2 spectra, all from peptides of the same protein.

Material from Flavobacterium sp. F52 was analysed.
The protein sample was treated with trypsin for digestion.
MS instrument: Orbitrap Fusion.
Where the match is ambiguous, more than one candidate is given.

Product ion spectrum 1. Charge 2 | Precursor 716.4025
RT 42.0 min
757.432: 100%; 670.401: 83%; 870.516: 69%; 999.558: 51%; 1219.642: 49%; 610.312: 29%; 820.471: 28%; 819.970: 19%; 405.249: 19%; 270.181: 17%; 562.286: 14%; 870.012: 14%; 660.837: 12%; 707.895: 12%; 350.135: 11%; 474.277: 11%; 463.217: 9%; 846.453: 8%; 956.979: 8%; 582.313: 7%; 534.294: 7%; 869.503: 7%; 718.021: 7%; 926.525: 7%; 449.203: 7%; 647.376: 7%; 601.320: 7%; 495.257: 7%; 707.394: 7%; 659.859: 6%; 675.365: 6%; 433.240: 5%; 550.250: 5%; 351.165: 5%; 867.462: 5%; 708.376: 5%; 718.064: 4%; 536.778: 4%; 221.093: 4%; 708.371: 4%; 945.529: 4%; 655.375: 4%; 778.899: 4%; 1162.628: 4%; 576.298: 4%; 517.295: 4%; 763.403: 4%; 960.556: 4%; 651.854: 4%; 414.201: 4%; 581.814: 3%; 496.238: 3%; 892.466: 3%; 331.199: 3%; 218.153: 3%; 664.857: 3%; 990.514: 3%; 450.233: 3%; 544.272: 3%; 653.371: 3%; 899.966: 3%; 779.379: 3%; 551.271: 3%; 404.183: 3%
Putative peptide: LVGYELSPVLWR, firm
Fragment matches: 474.277 (y3), 670.401 (y5), 757.432 (y6), 870.516 (y7), 999.558 (y8), 1162.628 (y9), 581.814 (y9 2+), 1219.642 (y10), 659.859 (y11 2+), 270.181 (b3), 433.240 (b4), 562.286 (b5), 675.365 (b6), 653.371 (y5-NH3), 601.320 (y10-H2O 2+), 544.272 (b5-H2O), 405.249 (a4), 534.294 (a5), 647.376 (a6), 707.394 (precursor-H2O 2+), 221.093 (int(GY)), 350.135 (int(GYE)), 449.203 (int(VGYE)), 463.217 (int(GYEL))

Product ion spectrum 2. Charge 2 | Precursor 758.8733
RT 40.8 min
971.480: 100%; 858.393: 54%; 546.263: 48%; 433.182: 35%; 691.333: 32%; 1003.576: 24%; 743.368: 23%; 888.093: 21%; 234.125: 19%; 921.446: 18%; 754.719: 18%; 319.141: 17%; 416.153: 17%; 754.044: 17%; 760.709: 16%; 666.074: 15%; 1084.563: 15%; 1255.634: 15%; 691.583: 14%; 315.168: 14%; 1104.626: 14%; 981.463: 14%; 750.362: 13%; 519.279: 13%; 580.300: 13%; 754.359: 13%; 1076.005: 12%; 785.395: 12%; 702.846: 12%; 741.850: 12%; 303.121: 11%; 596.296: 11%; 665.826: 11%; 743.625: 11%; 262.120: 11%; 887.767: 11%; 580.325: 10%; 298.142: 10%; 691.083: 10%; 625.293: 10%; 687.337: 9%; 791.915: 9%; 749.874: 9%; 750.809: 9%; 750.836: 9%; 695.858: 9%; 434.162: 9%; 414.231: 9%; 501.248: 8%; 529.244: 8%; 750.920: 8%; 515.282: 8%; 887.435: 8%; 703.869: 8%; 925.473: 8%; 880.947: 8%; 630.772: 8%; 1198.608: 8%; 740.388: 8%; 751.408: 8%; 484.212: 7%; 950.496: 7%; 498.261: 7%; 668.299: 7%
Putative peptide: NFGNILDYNFTAK, firm
Fragment matches: 580.300 (y5), 743.368 (y6), 858.393 (y7), 971.480 (y8), 1084.563 (y9), 1198.608 (y10), 1255.634 (y11), 262.120 (b2), 319.141 (b3), 433.182 (b4), 546.263 (b5), 416.153 (b4-NH3), 529.244 (b5-NH3), 234.125 (a2), 749.874 (precursor-H2O 2+), 750.362 (precursor-NH3 2+)

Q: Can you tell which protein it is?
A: DNA topoisomerase 1 (topA, A0A444W1P6, Flavobacterium anhuiense).

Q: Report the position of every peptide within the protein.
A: LVGYELSPVLWR (152-163), NFGNILDYNFTAK (537-549).

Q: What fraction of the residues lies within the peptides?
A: 25 of 849 residues, which is 3%.